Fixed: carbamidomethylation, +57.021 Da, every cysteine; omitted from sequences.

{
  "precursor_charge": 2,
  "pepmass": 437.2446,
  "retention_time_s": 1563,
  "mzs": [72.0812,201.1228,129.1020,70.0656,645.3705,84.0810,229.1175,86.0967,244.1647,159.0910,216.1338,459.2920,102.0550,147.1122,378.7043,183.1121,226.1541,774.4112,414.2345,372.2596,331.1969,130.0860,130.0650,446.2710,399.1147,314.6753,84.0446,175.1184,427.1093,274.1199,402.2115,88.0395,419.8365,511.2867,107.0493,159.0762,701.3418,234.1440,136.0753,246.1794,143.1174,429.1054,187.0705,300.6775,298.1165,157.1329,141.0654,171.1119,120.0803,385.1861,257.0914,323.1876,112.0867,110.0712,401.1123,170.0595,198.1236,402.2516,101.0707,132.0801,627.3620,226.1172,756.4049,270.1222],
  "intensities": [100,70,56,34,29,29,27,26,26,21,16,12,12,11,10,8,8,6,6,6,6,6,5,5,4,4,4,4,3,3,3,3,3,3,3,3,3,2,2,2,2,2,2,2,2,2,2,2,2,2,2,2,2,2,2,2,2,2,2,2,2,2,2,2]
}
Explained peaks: {"147.1122": "y1", "244.1647": "y2", "372.2596": "y3", "459.2920": "y4", "645.3705": "y5", "323.1876": "y5++", "774.4112": "y6", "229.1175": "b2", "129.1020": "y1-H2O", "130.0860": "y1-NH3", "226.1541": "y2-H2O", "627.3620": "y5-H2O", "314.6753": "y5-NH3++", "756.4049": "y6-H2O", "378.7043": "y6-H2O++", "201.1228": "a2", "198.1236": "int. SK-H2O", "216.1338": "int. SK", "274.1199": "int. WS", "402.2115": "int. WSK", "70.0656": "Imm-P", "72.0812": "Imm-V", "84.0446": "Imm-E-H2O", "84.0810": "Imm-K-NH3", "102.0550": "Imm-E", "159.0910": "Imm-W"}
Proposed peptide: VEWSKPK
Confidence: confident
Mods: none
Error: -1.1 ppm
Intensity explained: 79%
Cleavages seen: 6 of 6
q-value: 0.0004
From protein: Eukaryotic translation initiation factor 3 subunit G (TIF35, Q04067)
Position in protein: 265-271
Taxon: Saccharomyces cerevisiae
Neutral mass: 872.475 Da
Order not fixed by the main ion series: none

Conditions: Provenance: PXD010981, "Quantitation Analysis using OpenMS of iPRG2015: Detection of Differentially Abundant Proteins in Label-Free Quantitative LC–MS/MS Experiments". Biological source: Saccharomyces cerevisiae. Experimental condition: strain: S288c (ATCC 204508); material: tryptic digest of whole cells with spiked-in protein digests; spike-in mixture: sample 1. Proteins were subjected to digestion with trypsin. MS2 spectra: HCD, acquired on Q Exactive.